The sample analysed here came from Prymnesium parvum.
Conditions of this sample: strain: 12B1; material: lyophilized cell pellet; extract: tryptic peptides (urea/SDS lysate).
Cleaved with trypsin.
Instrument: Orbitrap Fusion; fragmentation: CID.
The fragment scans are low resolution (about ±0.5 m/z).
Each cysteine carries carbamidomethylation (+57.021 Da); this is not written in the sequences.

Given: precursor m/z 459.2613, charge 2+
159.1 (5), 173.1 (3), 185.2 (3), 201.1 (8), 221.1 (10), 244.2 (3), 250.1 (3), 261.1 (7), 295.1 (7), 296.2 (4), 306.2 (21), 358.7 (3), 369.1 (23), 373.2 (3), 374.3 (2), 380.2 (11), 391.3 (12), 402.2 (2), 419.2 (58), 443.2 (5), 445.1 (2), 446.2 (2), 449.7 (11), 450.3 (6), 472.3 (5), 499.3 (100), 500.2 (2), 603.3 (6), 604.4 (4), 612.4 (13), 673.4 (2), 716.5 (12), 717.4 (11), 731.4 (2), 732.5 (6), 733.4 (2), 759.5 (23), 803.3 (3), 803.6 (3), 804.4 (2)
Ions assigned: [(402.2, "y4"), (499.3, "y5 +P"), (612.4, "y6 +I"), (759.5, "y7 +F"), (380.2, "y7²⁺"), (159.1, "b2 +SA"), (306.2, "b3 +F"), (419.2, "b4 +I"), (391.3, "a4"), (450.3, "precursor-H2O²⁺"), (500.2, "y5 13C")]
Candidate sequences:
* SAFIPGGIR (prob. 0.99)
Error: -5.4 ppm; Share of listed intensity explained: 62%; Bonds covered: 4 of 8; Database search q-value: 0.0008; Protein's organism: Prymnesium parvum; Stretches of unproven order: S1-A2, G6-R9